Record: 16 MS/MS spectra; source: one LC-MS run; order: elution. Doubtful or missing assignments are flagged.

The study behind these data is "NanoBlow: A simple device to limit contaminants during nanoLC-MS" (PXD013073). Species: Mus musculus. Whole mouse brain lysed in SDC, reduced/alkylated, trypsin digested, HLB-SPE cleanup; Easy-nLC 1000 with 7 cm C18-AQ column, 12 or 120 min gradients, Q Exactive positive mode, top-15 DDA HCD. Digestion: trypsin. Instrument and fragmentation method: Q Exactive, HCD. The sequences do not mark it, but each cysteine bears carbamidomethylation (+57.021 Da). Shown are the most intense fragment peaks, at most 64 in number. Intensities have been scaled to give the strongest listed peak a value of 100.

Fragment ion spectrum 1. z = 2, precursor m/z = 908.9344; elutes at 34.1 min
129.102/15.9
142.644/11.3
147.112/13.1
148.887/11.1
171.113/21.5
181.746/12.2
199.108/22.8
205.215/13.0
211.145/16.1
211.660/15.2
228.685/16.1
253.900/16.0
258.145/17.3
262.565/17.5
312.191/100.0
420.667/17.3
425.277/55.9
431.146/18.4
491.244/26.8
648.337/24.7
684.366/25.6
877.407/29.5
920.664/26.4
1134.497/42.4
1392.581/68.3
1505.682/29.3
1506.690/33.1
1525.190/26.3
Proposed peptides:
- TPIIEEEQNN[+0.9840]SANTQK (prob. 30%)
- TPIIEEEQNNSANTQ[+0.9840]K (prob. 25%)
- TPIIEEEQNNSAN[+0.9840]TQK (prob. 20%)
- TPIIEEEQN[+0.9840]NSANTQK (prob. 10%)
These differ only in where the modification sits.
Observed mass: 1815.854 Da
Fragment matches, assuming the first: 129.102 [y1-H2O], 147.112 [y1], 171.113 [a2], 199.108 [b2], 211.145 [int(PI)], 258.145 [y2-NH3], 312.191 [b3], 425.277 [b4], 648.337 [y6], 877.407 [y8], 1134.497 [y10], 1392.581 [y12], 1505.682 [y13], 1506.690 [y13 iso1]

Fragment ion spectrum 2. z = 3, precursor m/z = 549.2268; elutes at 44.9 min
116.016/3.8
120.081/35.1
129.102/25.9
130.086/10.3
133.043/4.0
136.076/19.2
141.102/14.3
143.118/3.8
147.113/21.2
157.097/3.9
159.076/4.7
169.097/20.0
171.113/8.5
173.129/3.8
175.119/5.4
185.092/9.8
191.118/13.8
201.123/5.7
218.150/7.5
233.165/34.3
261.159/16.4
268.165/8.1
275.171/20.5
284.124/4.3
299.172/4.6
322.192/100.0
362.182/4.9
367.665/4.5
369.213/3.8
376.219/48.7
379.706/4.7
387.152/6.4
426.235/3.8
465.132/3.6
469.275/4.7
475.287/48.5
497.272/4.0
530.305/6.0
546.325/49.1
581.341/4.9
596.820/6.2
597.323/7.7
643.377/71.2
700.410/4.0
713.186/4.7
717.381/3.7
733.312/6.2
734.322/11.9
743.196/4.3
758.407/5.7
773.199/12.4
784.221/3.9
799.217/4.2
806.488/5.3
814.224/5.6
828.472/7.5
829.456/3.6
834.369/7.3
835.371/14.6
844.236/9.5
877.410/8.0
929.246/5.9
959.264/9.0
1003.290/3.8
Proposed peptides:
- MSESLDTADPAVTGAK and an iron(III) ion in place of three protons (+52.911 Da), position not fixed by the fragments (prob. 90%)
Observed mass: 1644.659 Da
Fragment matches: 129.102 [y1-H2O], 130.086 [y1-NH3], 141.102 [int(PA-CO)], 143.118 [int(AV-CO)], 147.113 [y1], 159.076 [int(TG)], 169.097 [int(PA)], 171.113 [int(AV)], 201.123 [y2-NH3], 218.150 [y2], 268.165 [int(PAV)], 275.171 [y3], 284.124 [int(ADP)], 322.192 [y7 2+], 369.213 [int(PAVT)], 376.219 [y4], 379.706 [y8 2+], 426.235 [int(PAVTG)], 475.287 [y5], 497.272 [int(PAVTGA)], 546.325 [y6], 643.377 [y7], 758.407 [y8], 799.217 [b7-H2O], 1003.290 [b9]

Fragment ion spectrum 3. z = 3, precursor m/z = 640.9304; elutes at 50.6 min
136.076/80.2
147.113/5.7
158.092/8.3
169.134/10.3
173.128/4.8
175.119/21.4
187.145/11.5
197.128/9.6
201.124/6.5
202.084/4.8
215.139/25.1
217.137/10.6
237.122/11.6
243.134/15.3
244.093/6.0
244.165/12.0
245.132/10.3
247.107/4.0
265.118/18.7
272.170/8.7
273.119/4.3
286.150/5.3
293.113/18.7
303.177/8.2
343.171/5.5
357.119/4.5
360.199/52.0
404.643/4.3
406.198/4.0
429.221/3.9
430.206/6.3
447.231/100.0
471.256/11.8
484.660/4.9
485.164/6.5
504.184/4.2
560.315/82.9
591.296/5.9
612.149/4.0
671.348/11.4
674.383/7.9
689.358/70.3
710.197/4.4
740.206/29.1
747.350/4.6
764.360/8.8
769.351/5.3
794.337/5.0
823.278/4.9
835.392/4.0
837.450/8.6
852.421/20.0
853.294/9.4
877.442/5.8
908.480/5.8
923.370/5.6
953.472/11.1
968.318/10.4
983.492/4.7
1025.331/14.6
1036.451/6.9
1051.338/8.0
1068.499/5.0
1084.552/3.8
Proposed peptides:
- IEGSGDQIDTYELSGGAR and an iron(III) ion in place of three protons (+52.911 Da), position not fixed by the fragments (prob. 90%)
Observed mass: 1919.769 Da
Fragment matches: 136.076 [imm(Y)], 158.092 [y1-NH3], 173.128 [int(LS-CO)], 175.119 [y1], 201.124 [int(LS)], 202.084 [int(GSG)], 215.139 [a2], 237.122 [int(TY-CO)], 243.134 [b2], 247.107 [int(TY-H2O)], 265.118 [int(TY)], 273.119 [int(SGGA)], 286.150 [y3-NH3], 293.113 [int(YE)], 303.177 [y3], 343.171 [y4-NH3], 360.199 [y4], 406.198 [int(YEL)], 429.221 [y5-H2O], 430.206 [y5-NH3], 447.231 [y5], 560.315 [y6], 591.296 [y11 2+], 612.149 [b6], 671.348 [y7-H2O], 689.358 [y7], 740.206 [b7], 835.392 [y8-NH3], 852.421 [y8], 853.294 [b8], 953.472 [y9], 968.318 [b9], 1068.499 [y10]

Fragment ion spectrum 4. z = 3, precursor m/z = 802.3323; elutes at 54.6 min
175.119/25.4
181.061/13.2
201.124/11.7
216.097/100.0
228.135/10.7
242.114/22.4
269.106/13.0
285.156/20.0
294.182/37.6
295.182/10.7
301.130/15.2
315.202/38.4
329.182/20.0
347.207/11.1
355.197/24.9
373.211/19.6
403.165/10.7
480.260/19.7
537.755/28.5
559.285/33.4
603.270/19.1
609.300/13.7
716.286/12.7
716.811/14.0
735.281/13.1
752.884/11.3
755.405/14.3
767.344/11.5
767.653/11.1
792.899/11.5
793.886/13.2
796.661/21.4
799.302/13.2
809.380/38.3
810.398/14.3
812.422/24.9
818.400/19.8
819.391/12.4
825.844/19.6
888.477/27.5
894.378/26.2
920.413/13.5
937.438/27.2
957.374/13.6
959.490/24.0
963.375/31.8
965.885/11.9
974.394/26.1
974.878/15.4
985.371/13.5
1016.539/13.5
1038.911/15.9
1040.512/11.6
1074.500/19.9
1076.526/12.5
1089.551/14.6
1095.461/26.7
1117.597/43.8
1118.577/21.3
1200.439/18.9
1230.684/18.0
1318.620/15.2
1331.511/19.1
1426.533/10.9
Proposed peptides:
- SQLECHSDQN[+0.9840]MHQAEEWFK (prob. 70%)
- SQLECHSDQ[+0.9840]NMHQAEEWFK (prob. 30%)
These differ only in where the modification sits.
Observed mass: 2403.975 Da
Fragment matches, assuming the first: 216.097 [b2], 269.106 [int(MH)], 294.182 [y2], 329.182 [b3], 403.165 [int(LEC)], 480.260 [y3], 537.755 [y8 2+], 603.270 [y9 2+], 609.300 [y4], 796.661 [prec-NH3 3+], 809.380 [y6], 825.844 [y13 2+], 894.378 [y14 2+], 920.413 [y7-NH3], 937.438 [y7], 957.374 [b8], 963.375 [b16 2+], 965.885 [y15-NH3 2+], 974.394 [y15 2+], 1038.911 [y16 2+], 1074.500 [y8], 1095.461 [y17 2+], 1331.511 [b11]

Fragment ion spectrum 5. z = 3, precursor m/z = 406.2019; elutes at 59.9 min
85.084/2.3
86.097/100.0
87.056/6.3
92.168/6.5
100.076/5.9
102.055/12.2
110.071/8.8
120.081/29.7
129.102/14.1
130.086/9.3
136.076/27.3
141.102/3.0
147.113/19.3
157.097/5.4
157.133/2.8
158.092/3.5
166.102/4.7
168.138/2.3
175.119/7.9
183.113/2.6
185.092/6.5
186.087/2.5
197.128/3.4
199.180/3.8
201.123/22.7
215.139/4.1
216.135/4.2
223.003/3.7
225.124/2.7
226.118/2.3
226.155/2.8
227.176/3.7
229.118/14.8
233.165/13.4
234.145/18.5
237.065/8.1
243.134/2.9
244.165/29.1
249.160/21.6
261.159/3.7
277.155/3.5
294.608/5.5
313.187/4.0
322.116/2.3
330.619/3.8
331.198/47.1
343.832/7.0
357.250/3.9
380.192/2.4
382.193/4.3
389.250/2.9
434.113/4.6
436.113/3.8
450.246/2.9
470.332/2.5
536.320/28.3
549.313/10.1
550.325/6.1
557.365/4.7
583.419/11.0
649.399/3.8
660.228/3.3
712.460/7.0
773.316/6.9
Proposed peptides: unidentified
Observed mass: 1215.584 Da

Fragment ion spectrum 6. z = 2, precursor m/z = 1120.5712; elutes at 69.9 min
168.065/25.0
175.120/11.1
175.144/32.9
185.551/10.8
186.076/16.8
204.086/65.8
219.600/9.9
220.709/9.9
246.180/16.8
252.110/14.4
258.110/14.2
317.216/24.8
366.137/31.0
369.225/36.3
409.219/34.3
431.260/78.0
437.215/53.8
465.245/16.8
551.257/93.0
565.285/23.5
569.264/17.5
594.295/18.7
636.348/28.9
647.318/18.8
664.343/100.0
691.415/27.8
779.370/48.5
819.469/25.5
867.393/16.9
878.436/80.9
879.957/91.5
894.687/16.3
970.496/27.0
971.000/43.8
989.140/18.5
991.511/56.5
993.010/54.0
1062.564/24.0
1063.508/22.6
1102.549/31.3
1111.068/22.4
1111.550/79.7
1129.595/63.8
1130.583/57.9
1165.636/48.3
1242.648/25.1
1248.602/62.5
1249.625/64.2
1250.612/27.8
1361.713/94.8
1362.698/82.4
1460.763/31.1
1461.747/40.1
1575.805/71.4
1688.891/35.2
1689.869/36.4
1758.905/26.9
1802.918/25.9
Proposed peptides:
- NKDGHINVQ[+0.9840]ELGDVM[+15.9949]KQLGK (prob. 75%)
Observed mass: 2239.128 Da
Fragment matches: 317.216 [y3], 647.318 [b6-H2O], 779.370 [b7], 819.469 [y7], 878.436 [b8], 991.511 [y9], 1111.550 [prec-H2O 2+], 1249.625 [b11], 1362.698 [y12], 1461.747 [y13], 1575.805 [y14], 1688.891 [y15]

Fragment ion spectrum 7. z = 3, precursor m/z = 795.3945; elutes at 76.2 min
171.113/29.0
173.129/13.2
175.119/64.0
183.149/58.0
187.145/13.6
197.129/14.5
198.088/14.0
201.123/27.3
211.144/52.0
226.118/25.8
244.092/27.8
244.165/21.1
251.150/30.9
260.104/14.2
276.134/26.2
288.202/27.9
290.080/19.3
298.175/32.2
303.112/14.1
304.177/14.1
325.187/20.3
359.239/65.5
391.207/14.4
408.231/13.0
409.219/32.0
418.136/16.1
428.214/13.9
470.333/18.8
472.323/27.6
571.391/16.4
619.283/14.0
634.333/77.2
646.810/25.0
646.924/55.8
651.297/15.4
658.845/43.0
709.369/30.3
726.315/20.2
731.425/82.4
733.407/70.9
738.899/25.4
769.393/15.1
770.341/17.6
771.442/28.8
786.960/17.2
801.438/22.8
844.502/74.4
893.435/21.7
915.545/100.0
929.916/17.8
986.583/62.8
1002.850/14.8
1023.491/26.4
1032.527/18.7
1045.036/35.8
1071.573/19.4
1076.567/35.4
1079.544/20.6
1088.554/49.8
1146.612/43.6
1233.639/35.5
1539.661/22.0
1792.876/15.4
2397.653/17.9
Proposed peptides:
- HLASPQVCEQSCAALCVLALR at M+1 (prob. 99%)
Formula: C99H167N31O31S3 | Observed mass: 2383.162 Da (M+1 peak)
Fragment matches: 175.119 [y1], 226.118 [int(PQ)], 251.150 [b2], 260.104 [int(VC)], 288.202 [y2], 290.080 [int(CE)], 303.112 [int(CAA)], 304.177 [b3-H2O], 325.187 [int(PQV)], 359.239 [y3], 391.207 [b4-H2O], 409.219 [b4], 418.136 [int(CEQ)], 472.323 [y4], 571.391 [y5], 619.283 [b11 2+], 634.333 [b6], 726.315 [b13-NH3 2+], 731.425 [y6], 733.407 [b7], 770.341 [b14 2+], 844.502 [y7], 893.435 [b8], 915.545 [y8], 986.583 [y9], 1146.612 [y10], 1233.639 [y11], 1539.661 [b14]

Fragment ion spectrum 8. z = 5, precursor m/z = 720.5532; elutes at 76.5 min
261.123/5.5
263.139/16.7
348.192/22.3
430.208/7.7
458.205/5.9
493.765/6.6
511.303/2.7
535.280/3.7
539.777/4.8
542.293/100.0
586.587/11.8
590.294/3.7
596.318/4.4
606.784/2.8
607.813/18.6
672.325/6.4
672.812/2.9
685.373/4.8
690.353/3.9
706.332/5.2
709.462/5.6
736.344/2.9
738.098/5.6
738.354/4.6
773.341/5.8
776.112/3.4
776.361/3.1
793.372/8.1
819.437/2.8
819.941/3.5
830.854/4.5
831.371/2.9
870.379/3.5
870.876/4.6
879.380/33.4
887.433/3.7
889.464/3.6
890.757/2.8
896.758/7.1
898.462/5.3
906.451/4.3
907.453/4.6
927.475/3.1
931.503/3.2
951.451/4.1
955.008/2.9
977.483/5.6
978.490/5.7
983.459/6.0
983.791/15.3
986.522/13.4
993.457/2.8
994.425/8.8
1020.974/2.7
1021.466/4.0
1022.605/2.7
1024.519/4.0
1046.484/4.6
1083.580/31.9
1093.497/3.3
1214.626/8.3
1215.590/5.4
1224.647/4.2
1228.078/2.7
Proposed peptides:
- SFLLSTPYPHYHLGLLPDSDMTSHSQHSTATR at M+2 (prob. 90%)
Formula: C159H238N44O50S | Observed mass: 3597.730 Da (M+2 peak)
Fragment matches: 348.192 [b3], 535.280 [y5], 586.587 [y16 3+], 606.784 [y11 2+], 773.341 [y14 2+], 830.854 [y15 2+], 870.379 [y16-H2O 2+], 870.876 [y16-H2O 2+ iso1], 879.380 [y16 2+], 887.433 [y8], 896.758 [y24 3+], 983.459 [y26 3+], 983.791 [y26 3+ iso1], 1020.974 [y19 2+], 1021.466 [y19 2+ iso1]

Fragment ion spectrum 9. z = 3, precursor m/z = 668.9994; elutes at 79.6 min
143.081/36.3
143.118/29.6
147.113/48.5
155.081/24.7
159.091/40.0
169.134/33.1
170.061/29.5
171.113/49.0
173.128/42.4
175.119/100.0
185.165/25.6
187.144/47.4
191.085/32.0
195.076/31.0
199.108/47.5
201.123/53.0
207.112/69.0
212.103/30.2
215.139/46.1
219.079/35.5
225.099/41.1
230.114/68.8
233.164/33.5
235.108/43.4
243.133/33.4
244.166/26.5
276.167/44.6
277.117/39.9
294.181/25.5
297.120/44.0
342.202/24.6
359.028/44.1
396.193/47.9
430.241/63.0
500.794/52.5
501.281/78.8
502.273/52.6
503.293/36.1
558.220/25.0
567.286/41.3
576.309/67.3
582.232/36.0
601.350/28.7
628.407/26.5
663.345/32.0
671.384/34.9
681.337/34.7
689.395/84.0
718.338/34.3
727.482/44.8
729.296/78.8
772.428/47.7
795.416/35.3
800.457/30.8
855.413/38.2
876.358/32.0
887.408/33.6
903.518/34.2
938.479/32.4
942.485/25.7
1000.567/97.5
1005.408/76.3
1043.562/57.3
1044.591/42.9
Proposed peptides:
- HQSGGN[+0.9840]FFEPTLLSNVTR (prob. 50%)
- HQ[+0.9840]SGGNFFEPTLLSNVTR (prob. 45%)
These differ only in where the modification sits.
Observed mass: 2003.976 Da
Fragment matches, assuming the first: 175.119 [y1], 225.099 [b5-H2O 2+], 276.167 [y2], 500.794 [y9 2+], 576.309 [y5], 582.232 [b6], 671.384 [y6-H2O], 689.395 [y6], 729.296 [b7], 876.358 [b8], 903.518 [y8], 1000.567 [y9], 1005.408 [b9]

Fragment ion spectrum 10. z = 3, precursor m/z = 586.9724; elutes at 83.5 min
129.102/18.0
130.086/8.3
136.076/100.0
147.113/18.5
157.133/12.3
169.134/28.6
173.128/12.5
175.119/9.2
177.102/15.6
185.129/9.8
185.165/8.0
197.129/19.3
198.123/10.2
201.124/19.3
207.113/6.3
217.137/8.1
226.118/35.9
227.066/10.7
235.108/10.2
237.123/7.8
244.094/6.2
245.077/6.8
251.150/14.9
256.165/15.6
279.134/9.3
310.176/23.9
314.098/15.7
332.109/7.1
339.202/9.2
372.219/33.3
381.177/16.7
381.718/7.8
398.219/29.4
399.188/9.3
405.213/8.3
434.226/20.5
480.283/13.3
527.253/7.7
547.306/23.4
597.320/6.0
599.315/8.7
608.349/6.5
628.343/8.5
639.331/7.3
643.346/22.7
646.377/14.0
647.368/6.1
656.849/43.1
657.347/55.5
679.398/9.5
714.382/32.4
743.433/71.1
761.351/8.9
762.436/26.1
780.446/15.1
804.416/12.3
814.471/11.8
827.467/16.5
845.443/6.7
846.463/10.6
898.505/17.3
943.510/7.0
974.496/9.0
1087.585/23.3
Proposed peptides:
- EDSIPQLEDVSHFLK at M+2 (prob. 90%)
Formula: C78H121N19O27 | Observed mass: 1757.895 Da (M+2 peak)
Fragment matches: 129.102 [y1-H2O], 130.086 [y1-NH3], 147.113 [y1], 227.066 [b2-H2O], 245.077 [b2], 314.098 [b3-H2O], 332.109 [b3], 599.315 [y10-H2O 2+], 656.849 [y11 2+], 657.347 [y11 2+ iso1], 974.496 [y8], 1087.585 [y9]

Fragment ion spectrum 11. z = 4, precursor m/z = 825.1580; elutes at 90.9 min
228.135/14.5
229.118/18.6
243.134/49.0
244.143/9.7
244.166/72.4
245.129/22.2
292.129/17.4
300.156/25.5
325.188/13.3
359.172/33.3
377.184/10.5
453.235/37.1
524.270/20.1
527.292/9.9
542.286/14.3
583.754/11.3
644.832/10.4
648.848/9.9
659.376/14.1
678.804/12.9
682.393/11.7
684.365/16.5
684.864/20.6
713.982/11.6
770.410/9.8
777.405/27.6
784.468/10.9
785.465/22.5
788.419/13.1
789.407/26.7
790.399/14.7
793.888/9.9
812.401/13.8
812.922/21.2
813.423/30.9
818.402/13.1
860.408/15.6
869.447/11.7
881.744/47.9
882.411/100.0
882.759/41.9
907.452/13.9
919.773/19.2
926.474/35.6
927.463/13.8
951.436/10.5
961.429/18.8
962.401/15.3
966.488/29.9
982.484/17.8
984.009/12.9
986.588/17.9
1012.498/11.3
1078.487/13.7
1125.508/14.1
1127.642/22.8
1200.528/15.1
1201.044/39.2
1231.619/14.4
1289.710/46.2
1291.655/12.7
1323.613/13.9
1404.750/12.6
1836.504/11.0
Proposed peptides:
- EAFCLSHQEVATANLAWASVAIHQVQVCR at M+2 (prob. 30%)
- EAFCLSHQEVATAN[+0.9840]LAWASVAIHQVQVCR at M+1 (prob. 25%)
- EAFCLSHQ[+0.9840]EVATANLAWASVAIHQVQVCR at M+1 (prob. 5%)
The extra dalton could be deamidation or an isotope peak.
Observed mass: 3296.603 Da (M+2 peak)
Fragment matches, assuming the first: 542.286 [y14 3+], 648.848 [y11 2+], 678.804 [b12-NH3 2+], 684.365 [y12 2+], 684.864 [y12 2+ iso1], 777.405 [y13 2+], 789.407 [y6], 812.922 [y14 2+], 813.423 [y14 2+ iso1], 926.474 [y7]

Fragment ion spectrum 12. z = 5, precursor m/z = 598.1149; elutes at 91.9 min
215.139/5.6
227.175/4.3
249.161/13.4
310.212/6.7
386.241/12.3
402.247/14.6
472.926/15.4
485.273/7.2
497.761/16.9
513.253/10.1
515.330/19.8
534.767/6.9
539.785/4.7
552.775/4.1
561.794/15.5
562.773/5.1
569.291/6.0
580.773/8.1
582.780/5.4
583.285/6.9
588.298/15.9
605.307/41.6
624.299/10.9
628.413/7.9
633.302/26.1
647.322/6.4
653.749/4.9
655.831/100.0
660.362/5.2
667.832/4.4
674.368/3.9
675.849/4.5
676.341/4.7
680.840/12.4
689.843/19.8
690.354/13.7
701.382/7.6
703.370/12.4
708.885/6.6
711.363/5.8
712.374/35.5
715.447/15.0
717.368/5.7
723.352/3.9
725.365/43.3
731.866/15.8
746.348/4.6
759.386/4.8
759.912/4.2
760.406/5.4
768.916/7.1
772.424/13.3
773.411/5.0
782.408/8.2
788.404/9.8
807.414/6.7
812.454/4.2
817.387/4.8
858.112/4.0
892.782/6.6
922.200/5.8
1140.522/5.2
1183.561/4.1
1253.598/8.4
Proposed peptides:
- PVLSEDSGLHETLALLTSQLRPDSNHR at M+1 (prob. 90%)
Formula: C127H209N39O44 | Observed mass: 2985.538 Da (M+1 peak)
Fragment matches: 215.139 [int(TL)], 227.175 [int(LL)], 310.212 [b3], 497.761 [y8 2+], 513.253 [y4], 561.794 [y9 2+], 582.780 [b11 2+], 583.285 [b11 2+ iso1], 605.307 [y10 2+], 624.299 [b12-H2O 2+], 633.302 [b12 2+], 647.322 [y11-NH3 2+], 655.831 [y11 2+], 680.840 [b13-H2O 2+], 689.843 [b13 2+], 703.370 [y12-H2O 2+], 712.374 [y12 2+], 725.365 [b14 2+], 759.912 [y13-H2O 2+], 760.406 [y13-NH3 2+], 768.916 [y13 2+], 782.408 [y21 3+], 892.782 [y24 3+]

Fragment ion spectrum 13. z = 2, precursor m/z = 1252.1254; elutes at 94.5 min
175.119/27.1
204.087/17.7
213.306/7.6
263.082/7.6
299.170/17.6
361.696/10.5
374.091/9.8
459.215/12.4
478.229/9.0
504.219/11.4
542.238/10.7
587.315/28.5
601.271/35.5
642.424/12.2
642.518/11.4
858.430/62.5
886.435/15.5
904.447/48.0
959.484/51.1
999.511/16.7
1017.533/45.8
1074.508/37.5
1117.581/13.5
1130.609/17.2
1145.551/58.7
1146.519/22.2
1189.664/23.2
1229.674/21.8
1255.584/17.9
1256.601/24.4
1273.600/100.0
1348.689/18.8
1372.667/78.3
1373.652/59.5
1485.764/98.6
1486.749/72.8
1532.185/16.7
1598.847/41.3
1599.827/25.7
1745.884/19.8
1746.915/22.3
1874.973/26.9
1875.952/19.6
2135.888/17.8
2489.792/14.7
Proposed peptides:
- IGQESLEFILVQADTPSSPSIDR at M+1 (prob. 90%)
Formula: C109H176N28O39 | Observed mass: 2502.236 Da (M+1 peak)
Fragment matches: 175.119 [y1], 299.170 [b3], 587.315 [y5], 858.430 [y8], 886.435 [b8-H2O], 904.447 [b8], 959.484 [y9], 999.511 [b9-H2O], 1017.533 [b9], 1074.508 [y10], 1130.609 [b10], 1145.551 [y11], 1229.674 [b11], 1255.584 [y12-H2O], 1273.600 [y12], 1372.667 [y13], 1485.764 [y14], 1598.847 [y15], 1745.884 [y16], 1874.973 [y17]

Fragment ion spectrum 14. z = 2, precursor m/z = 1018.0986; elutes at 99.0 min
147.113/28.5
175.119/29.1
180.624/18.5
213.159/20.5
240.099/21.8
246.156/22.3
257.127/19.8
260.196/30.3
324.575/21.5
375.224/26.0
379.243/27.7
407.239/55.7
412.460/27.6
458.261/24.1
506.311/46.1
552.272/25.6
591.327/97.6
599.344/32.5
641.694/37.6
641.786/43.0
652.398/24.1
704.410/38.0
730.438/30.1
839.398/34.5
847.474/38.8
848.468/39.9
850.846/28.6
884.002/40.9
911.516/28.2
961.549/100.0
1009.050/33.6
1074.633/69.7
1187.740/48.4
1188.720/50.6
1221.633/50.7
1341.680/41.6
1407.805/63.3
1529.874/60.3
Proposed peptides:
- VLGHVN[+0.9840]NILISAVLPTAFR (prob. 35%)
- VLGHVNN[+0.9840]ILISAVLPTAFR (prob. 35%)
- VLGHVNNILISAVLPTAFR at M+1 (prob. 10%)
Observed mass: 2034.183 Da
Fragment matches, assuming the first: 175.119 [y1], 213.159 [b2], 379.243 [a4], 407.239 [b4], 506.311 [b5], 591.327 [y5], 704.410 [y6], 848.468 [b8], 961.549 [b9], 1074.633 [b10], 1529.874 [y14]

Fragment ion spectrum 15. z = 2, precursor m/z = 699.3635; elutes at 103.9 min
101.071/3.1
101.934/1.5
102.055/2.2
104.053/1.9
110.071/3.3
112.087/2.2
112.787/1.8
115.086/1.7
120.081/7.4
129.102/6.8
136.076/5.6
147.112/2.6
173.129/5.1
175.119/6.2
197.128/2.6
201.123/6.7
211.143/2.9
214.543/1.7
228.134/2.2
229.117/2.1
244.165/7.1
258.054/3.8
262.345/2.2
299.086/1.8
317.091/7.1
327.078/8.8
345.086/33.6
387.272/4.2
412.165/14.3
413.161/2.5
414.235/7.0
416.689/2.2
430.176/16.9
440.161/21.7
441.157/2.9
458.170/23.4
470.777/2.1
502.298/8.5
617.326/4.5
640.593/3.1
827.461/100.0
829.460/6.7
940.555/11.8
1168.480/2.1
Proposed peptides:
- CN[-17.0265]SLLPLDDIVR (prob. 75%)
Observed mass: 1396.712 Da
Fragment matches: 112.087 [imm(R-NH3)], 173.129 [int(SL-CO)], 175.119 [y1], 201.123 [int(SL)], 211.143 [int(LP)], 229.117 [int(LD)], 258.054 [b2], 317.091 [a3], 327.078 [b3-H2O], 345.086 [b3], 387.272 [y3], 414.235 [y7 2+], 430.176 [a4], 440.161 [b4-H2O], 458.170 [b4], 470.777 [y8 2+], 502.298 [y4], 617.326 [y5], 827.461 [y7], 940.555 [y8]

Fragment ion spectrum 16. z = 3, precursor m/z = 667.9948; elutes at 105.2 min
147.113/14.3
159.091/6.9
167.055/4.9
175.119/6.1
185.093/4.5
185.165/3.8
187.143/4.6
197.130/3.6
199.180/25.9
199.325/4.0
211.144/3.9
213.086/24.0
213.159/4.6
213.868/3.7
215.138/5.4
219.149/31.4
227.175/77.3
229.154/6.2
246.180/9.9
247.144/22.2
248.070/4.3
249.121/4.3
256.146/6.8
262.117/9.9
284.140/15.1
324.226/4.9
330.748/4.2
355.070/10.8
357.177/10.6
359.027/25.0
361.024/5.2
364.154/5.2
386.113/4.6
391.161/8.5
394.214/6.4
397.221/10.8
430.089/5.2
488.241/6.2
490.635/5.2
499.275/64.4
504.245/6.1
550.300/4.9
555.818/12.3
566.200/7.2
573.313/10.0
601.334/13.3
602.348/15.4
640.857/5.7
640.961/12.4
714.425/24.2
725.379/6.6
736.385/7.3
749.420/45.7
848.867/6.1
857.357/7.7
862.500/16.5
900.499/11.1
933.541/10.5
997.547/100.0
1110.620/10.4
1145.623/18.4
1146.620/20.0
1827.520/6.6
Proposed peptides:
- VFFTDSCPDALFNELVK (prob. 99%)
Formula: C92H136N20O28S | Observed mass: 2000.963 Da
Fragment matches: 147.113 [y1], 219.149 [a2], 229.154 [y2-NH3], 246.180 [y2], 247.144 [b2], 357.177 [int(NEL)], 391.161 [int(FNE)], 394.214 [b3], 504.245 [int(LFNE)], 573.313 [y10 2+], 602.348 [y5], 749.420 [y6], 857.357 [b7], 862.500 [y7], 933.541 [y8], 1145.623 [y10], 1146.620 [y10 iso1]